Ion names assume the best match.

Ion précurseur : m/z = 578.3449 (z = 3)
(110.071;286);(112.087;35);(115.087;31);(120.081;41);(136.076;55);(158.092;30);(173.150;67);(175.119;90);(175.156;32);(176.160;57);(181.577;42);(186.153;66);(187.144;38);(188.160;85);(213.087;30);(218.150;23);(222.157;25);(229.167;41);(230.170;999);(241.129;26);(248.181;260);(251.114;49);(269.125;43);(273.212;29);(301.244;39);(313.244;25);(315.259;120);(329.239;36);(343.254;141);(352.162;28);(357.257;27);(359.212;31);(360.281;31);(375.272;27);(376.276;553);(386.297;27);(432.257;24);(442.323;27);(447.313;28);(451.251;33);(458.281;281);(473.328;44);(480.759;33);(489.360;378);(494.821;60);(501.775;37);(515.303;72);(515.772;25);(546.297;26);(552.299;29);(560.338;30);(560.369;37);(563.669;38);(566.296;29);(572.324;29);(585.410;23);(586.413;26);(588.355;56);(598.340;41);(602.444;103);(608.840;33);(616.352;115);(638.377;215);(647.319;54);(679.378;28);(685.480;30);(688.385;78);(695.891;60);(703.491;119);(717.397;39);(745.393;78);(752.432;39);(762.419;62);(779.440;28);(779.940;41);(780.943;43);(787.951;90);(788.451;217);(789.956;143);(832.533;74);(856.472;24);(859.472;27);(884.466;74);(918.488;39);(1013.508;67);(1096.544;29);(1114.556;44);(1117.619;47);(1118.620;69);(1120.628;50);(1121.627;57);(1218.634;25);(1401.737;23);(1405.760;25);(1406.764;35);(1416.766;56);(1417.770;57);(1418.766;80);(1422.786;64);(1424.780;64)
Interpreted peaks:
| m/z | ion |
|---|---|
| 230.17 | cleaved tag |
| 376.28 | y1 |
| 489.36 | y2 |
| 458.28 | b2 |
| 638.38 | y9(2+) |
| 343.25 | b1 |
| 315.26 | a1 |
| 703.49 | y4 |
| 616.35 | b4 |
| 602.44 | y3 |
| 745.39 | b5 |
| 884.47 | b6-NH3 |
| 832.53 | y5 |
| 515.30 | b3 |
| 1013.51 | b7-NH3 |
| 695.89 | y10(2+) |
| 494.82 | y6(2+) |
| 588.36 | a4 |
| 1114.56 | b8-NH3 |
| 598.34 | b4-H2O |
| 717.40 | a5 |
| 112.09 | immonium R-NH3 |
| 451.25 | b6(2+) |
| 685.48 | y4-H2O |
| 566.30 | b8(2+) |
| 679.38 | b10(2+) |
| 515.77 | b7(2+) |
Plausible peptides:
- [TMT6plex]-IDGTERETILK[TMT6plex] (prob. 99%)
Mods: a TMT 6/10/11-plex tag on the N-terminus and a TMT 6/10/11-plex tag on K11 | Monoisotopic mass: 1732.0136 Da | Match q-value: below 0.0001 | Precursor neutral mass: 1732.013 Da

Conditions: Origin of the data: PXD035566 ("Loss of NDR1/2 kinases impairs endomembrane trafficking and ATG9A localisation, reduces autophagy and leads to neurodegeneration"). Sample origin: Mus musculus. Hippocampus lysis, trypsin digestion, TMT 10-plex labelling, pooling, C18 cleanup, sequential TiO2/Fe-NTA phosphoenrichment (flow-through for total proteome), high-pH reversed-phase fractionation; DDA on Orbitrap Eclipse with HCD MS2 or SPS MS3. Experimental condition: strain: C57BL/6J background; material: hippocampus; time: postnatal day 20; extract: total proteome (phospho-enrichment flow-through), high-pH reversed-phase fraction; tmt mix: 5 control and 5 Ndr1/2 double knockout hippocampi; fraction: high-pH fraction 4. The sample was digested using trypsin. Note that the data were acquired on Orbitrap Eclipse with HCD fragmentation.